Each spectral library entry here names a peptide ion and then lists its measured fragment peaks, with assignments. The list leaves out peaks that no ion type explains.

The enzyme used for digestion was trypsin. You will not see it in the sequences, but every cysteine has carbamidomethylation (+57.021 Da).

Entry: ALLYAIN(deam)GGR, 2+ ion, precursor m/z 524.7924
-----
(136.075,91) [immonium Y]
(157.133,100) [a2+]
(158.092,18) [y1-NH3+]
(175.118,81) [y1+]
(185.128,89) [b2+]
(201.123,27) [internal IN(deam)-CO]
(229.118,15) [internal IN(deam)]
(235.106,15) [internal YA]
(249.159,35) [internal LY-CO]
(277.153,16) [internal LY]
(289.161,74) [y3+]
(298.211,20) [b3+]
(348.190,12) [internal LYA]
(387.159,11) [y4-NH3+]
(404.187,60) [y4+]
(517.272,39) [y5+]
(588.307,71) [y6+]
(751.370,79) [y7+]
(864.453,36) [y8+]
-----
Estimated confidence: 0.99

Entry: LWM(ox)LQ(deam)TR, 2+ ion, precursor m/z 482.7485
-----
(112.087,8) [immonium R-NH3]
(158.092,11) [y1-NH3+]
(159.091,34) [immonium W]
(175.118,67) [y1+]
(272.174,41) [a2+]
(276.166,40) [y2+]
(300.170,15) [b2+]
(405.207,13) [y3+]
(417.692,12) [y6-NH3++]
(518.291,44) [y4+]
(601.328,100) [y5-CH4SO+]
(665.326,75) [y5+]
(787.407,25) [y6-CH4SO+]
(851.400,23) [y6+]
-----
Estimated confidence: 0.99